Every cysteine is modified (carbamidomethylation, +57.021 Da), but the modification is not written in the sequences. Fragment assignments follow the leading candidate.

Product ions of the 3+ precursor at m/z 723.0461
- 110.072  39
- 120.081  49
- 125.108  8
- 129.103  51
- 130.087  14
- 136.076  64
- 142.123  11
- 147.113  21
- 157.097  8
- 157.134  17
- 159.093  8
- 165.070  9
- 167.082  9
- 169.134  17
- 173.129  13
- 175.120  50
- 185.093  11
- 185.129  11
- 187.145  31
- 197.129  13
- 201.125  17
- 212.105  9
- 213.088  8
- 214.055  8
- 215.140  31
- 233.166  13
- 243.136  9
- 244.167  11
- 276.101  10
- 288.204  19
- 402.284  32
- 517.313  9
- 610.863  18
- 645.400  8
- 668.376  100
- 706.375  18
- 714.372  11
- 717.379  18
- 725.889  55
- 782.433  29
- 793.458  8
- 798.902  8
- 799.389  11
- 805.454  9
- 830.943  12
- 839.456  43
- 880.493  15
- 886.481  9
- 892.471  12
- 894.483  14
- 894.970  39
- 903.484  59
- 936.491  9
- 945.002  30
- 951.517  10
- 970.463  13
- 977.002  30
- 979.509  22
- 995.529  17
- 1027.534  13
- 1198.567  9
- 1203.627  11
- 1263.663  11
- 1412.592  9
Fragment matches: 175.120 = y1, 402.284 = y3, 517.313 = y4, 793.458 = y6, 880.493 = y7, 610.863 = y10++, 668.376 = y11++, 725.889 = y12++, 782.433 = y13++, 839.456 = y14++, 903.484 = y15++, 977.002 = y16++, 1027.534 = y17++, 215.140 = b2, 830.943 = y14-NH3++, 894.483 = y15-H2O++, 894.970 = y15-NH3++, 945.002 = y16-CH4SO++, 995.529 = y17-CH4SO++, 197.129 = b2-H2O, 187.145 = a2, 717.379 = parent-NH3+++, 157.134 = int. LA-CO, 185.129 = int. LA, 276.101 = int. M(ox)Q, 136.076 = imm Y
Best hit: ITM(ox)QNLN(deam)DRLASYLDKVR (low) / LTM(ox)QNLN(deam)DRLASYLDKVR (low)
The I/L forms fit the peaks equally well.
Measured neutral mass: 2166.116 Da

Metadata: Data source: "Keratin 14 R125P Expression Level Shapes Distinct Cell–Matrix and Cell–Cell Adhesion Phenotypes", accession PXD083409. Source species: Homo sapiens. The digestion used trypsin. Instrument of acquisition: Q Exactive HF.